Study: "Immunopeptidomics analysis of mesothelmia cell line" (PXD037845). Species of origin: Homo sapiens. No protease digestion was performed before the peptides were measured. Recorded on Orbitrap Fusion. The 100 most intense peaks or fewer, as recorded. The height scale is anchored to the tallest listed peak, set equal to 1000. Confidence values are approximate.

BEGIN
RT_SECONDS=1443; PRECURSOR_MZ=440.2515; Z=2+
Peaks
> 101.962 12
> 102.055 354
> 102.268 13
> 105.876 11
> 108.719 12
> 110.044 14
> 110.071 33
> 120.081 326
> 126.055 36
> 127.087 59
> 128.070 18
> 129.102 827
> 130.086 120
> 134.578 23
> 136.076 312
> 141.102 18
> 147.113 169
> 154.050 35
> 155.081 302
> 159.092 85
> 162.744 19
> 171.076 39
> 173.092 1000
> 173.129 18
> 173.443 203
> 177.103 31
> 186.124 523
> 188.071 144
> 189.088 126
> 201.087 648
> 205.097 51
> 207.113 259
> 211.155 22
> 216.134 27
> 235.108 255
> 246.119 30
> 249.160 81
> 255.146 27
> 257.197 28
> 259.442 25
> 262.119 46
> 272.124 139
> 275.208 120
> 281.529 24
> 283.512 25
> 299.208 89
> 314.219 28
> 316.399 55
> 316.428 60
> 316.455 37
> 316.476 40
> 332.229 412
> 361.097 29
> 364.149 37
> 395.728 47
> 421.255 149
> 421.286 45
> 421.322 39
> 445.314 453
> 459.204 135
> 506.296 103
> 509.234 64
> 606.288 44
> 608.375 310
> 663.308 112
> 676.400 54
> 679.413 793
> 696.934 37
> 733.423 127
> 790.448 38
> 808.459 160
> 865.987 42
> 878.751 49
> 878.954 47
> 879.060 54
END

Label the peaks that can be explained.
147.113: y1 +K; 275.208: y2 +K; 332.229: y3 +G; 445.314: y4 +L; 608.375: y5 +Y; 679.413: y6 +A; 808.459: y7 +E; 201.087: b2 +AE; 272.124: b3 +A; 129.102: y1-H2O; 130.086: y1-NH3; 257.197: y2-H2O; 314.219: y3-H2O; 790.448: y7-H2O; 395.728: y7-H2O²⁺; 173.092: a2; 186.124: int(GK); 207.113: int(AY-CO); 235.108: int(AY); 299.208: int(LGK); 364.149: int(EAY); 102.055: E immonium; 136.076: Y immonium

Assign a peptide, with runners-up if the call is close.
AEAYLGKK, probability 0.99
Probable co-eluting peptide: FGGLGSKSK/2 at m/z 440.75, with 205.097: b2; 262.119: b3; 506.296: y5; 676.400: y7; 733.423: y8